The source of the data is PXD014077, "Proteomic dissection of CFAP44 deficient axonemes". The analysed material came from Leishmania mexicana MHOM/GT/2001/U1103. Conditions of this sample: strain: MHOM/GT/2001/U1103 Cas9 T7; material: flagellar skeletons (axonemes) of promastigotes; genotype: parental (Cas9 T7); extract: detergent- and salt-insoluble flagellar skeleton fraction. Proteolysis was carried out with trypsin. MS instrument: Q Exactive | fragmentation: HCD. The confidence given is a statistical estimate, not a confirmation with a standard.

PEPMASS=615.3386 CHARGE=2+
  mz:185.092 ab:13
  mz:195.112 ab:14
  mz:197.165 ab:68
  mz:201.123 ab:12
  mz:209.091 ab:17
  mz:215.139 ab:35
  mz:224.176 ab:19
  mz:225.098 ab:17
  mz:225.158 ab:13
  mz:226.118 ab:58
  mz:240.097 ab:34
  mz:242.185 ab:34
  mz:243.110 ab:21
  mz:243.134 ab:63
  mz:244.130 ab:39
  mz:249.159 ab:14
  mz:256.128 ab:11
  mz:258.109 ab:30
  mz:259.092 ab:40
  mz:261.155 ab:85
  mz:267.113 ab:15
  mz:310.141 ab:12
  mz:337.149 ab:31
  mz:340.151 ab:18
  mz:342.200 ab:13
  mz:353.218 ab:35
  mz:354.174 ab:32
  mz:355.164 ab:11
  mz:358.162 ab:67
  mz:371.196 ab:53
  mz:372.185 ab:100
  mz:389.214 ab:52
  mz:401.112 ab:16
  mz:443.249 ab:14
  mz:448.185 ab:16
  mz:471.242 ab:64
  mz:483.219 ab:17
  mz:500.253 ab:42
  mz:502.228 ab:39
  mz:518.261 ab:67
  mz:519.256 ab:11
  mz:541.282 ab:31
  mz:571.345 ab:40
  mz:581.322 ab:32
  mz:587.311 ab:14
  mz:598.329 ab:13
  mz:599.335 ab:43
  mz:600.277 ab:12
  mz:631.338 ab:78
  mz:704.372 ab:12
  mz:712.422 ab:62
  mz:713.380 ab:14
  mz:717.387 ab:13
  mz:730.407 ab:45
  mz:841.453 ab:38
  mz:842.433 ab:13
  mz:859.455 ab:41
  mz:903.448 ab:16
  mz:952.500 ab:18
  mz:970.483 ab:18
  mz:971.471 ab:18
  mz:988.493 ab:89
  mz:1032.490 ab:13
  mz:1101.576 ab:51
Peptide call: KLEEVLEQNK, 99%
Calculated mass: 1228.6663 Da
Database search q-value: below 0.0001
Protein: Cytoplasmic dynein 2 heavy chain 1 (LMXM_27_1750, E9AZ75)
Location: 1101-1110
Neutral mass: 1228.663 Da
Order taken from the database: N9-K10
Annotation: internal LE-CO = 215.14, b2-H2O = 224.18, b2-NH3 = 225.16, internal EQ-H2O = 240.10, b2 = 242.19, internal QN = 243.11, internal LE = 243.13, y2-NH3 = 244.13, internal EQ = 258.11, internal EE = 259.09, y2 = 261.16, internal EEV-H2O = 340.15, internal EVL = 342.20, b3-H2O = 353.22, internal EEV = 358.16, y3-NH3 = 372.19, y3 = 389.21, internal LEEV = 471.24, y4-H2O = 500.25, y4 = 518.26, a5 = 571.35, b5-H2O = 581.32, b5 = 599.34, y5 = 631.34, b6 = 712.42, y6-NH3 = 713.38, y6 = 730.41, b7 = 841.45, y7-NH3 = 842.43, y7 = 859.46, b8-NH3 = 952.50, y8-H2O = 970.48, y8-NH3 = 971.47, y8 = 988.49, y9 = 1101.58